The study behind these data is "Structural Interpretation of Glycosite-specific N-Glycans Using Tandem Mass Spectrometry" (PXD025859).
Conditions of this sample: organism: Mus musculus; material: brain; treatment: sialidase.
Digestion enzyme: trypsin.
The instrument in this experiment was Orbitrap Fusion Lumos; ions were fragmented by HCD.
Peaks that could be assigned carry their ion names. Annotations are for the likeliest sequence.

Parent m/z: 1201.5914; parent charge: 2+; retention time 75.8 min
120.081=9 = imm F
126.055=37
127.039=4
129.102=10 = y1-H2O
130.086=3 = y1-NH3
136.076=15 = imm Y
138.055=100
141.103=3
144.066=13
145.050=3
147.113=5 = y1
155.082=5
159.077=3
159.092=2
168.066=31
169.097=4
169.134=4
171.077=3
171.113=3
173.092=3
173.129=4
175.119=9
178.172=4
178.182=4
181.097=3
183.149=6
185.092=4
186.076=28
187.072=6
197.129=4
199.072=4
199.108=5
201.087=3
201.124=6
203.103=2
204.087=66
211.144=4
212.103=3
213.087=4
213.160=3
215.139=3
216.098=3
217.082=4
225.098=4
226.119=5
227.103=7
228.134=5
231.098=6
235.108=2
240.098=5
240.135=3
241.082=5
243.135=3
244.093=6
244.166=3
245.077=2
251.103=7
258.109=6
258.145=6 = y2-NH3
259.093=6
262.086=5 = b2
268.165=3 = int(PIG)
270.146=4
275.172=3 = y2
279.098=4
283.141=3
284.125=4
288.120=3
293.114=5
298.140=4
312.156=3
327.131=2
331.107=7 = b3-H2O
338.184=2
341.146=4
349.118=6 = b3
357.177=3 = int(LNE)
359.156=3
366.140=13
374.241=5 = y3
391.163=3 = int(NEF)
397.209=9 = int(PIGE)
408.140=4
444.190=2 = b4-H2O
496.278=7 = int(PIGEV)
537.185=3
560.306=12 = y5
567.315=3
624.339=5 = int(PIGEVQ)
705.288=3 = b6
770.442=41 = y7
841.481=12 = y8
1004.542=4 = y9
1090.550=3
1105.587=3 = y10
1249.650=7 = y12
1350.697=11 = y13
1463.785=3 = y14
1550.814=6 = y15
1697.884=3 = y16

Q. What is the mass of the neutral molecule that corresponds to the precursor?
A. The value is 2401.168 Da, the product of (m/z − 1.00728) and 2.

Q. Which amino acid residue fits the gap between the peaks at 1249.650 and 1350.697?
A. Delta = 101.047; match: threonine (T) (residue mass 101.048).

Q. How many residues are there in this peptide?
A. Number of residues: 22.

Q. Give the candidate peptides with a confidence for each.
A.
1. TC[Carbamidomethyl]SLNEFSITGSTYAPIGEVQK (very strong, 99%)

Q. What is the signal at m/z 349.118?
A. At m/z 349.118: b3, corresponding to the first 3 residues (TCS), charge 1+.

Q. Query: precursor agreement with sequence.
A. The m/z calculates to 1201.5808, so the error is +8.8 ppm.

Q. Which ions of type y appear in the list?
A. y1, y2, y3, y5, y7, y8, y9, y10, y12, y13, y14, y15 and y16.

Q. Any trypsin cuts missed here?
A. None were missed.